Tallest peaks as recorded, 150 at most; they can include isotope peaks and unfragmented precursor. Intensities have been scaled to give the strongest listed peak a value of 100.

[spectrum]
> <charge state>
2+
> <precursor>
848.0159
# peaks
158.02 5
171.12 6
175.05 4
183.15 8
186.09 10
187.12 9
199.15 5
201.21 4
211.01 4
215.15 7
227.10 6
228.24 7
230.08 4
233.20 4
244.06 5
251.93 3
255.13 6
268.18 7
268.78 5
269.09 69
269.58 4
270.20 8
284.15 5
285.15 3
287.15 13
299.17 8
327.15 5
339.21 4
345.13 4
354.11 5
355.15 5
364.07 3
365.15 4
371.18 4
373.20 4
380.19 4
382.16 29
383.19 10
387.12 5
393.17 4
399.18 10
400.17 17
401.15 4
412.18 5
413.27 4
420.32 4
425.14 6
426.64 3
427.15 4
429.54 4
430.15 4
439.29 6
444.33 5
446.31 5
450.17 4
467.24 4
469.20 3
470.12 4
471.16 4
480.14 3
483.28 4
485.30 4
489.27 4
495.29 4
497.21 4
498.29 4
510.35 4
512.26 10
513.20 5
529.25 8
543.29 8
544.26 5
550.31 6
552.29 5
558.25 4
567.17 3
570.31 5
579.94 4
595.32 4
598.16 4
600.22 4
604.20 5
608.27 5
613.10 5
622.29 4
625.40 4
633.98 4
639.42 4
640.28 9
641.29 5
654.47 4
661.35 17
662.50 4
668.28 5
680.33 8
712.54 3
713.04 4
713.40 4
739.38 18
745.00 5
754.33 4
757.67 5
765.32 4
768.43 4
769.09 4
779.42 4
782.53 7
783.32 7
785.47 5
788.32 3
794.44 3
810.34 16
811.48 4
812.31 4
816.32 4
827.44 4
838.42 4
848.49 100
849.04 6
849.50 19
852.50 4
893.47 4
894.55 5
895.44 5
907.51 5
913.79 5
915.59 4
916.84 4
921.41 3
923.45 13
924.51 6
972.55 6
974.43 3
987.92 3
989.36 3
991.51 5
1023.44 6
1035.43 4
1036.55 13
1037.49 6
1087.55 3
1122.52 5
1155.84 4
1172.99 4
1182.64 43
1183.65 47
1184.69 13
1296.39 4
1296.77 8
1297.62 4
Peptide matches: {"NATIIPLGMLQVALLK": "99%"}
Modifications: none
Molecular formula: C78H139N19O20S
Calculated mass: 1694.0164 Da
Precursor mass error: +0.5 ppm
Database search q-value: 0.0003
Source protein: Phosphoenolpyruvate carboxylase (ppc, Q117S5)
Position in protein: 982-997
Species: Trichodesmium erythraeum
Annotated peaks:
373.20  y3 +LLK
444.33  y4 +A
915.59  y8
972.55  y9 +G
1182.64  y11 +PL
186.09  b2 +NA
287.15  b3 +T
400.17  b4 +I
269.09  b3-18
382.16  b4-18
495.29  b5-18
893.47  b9-18
158.02  a2
485.30  a5
543.29  y5 or y10^2+
401.15  b4 isotope

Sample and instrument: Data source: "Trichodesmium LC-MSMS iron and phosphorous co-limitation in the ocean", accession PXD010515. The material is from Trichodesmium erythraeum IMS101. Conditions of this sample: strain: IMS101. Digestion: trypsin. The mass spectrometer was Orbitrap Fusion. Fragment tolerance: 0.5 m/z.